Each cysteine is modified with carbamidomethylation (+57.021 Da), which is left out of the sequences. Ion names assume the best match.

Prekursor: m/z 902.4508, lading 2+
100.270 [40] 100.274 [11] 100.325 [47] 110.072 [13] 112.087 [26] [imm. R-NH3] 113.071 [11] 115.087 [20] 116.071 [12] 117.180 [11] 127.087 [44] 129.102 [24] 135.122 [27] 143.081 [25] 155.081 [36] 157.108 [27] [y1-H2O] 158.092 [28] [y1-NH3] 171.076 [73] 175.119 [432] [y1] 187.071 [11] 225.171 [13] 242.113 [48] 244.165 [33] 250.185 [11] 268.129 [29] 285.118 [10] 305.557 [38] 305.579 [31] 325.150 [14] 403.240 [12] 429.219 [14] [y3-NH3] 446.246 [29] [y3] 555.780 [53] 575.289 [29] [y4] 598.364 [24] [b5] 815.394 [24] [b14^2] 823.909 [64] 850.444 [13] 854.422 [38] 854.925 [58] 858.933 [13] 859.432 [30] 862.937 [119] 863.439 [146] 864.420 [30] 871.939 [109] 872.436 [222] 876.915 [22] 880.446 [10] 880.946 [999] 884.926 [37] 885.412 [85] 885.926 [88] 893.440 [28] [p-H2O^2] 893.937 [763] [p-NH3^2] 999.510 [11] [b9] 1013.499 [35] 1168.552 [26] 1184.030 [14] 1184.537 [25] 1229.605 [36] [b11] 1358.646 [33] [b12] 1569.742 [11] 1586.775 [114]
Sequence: RLQSIGTENTEENR[Deamidated]R (prob. 35%)

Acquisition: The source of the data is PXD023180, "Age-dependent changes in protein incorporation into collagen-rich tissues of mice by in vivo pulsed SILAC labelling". Sample species: Mus musculus. The sample: treatment: pulsed SILAC heavy lysine diet. Digested with trypsin. For these spectra the fragmentation method was HCD.